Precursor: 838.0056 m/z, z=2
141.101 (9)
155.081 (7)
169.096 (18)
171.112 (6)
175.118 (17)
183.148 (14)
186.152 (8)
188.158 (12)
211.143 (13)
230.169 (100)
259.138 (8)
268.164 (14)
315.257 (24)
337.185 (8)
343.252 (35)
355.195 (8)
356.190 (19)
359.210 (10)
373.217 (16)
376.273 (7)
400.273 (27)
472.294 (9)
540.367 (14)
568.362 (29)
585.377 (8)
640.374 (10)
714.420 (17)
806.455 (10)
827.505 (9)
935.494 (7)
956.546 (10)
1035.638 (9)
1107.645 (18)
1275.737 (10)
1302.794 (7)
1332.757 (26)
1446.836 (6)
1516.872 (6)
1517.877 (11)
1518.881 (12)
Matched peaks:
| m/z | ion |
|---|---|
| 175.12 | y(1) +R |
| 373.22 | y(3) +PT |
| 640.37 | y(6) +PAV |
| 1107.65 | y(11) |
| 1275.74 | y(13) +PA |
| 1332.76 | y(14) +G |
| 343.25 | b(1) +[TMT6plex]-L |
| 400.27 | b(2) +G |
| 568.36 | b(4) +PA |
| 1035.64 | b(9) |
| 1302.79 | b(12) +PAV |
| 259.14 | y(2)-NH3 |
| 356.19 | y(3)-NH3 |
| 315.26 | a(1) |
| 540.37 | a(4) |
| 141.10 | int. PA-CO |
| 155.08 | int. GP |
| 169.10 | int. PA |
| 171.11 | int. LG |
| 183.15 | int. PL-CO |
| 211.14 | int. PL |
| 268.16 | int. PLG |
| 355.20 | int. PLGS |
| 230.17 | whole tag |
Candidate: [TMT6plex]-LGPAPLGSLPAVPTR
Match confidence: near certain
Formula: C74[13C]4H132N19[15N]O20 | Calculated monoisotopic mass: 1674.0031 Da | Precursor mass error: -3.9 ppm | Share of listed intensity explained: 75% | Cleavages seen: 6 of 14 | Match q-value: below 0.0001 | Protein's organism: Rattus norvegicus | Order not shown by the fragments: P3-A4, P5-L9, P10-V12, P13-T14

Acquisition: Species in the dataset: Mus musculus and Rattus norvegicus. Protease: trypsin. Note that the instrument was Q Exactive HF.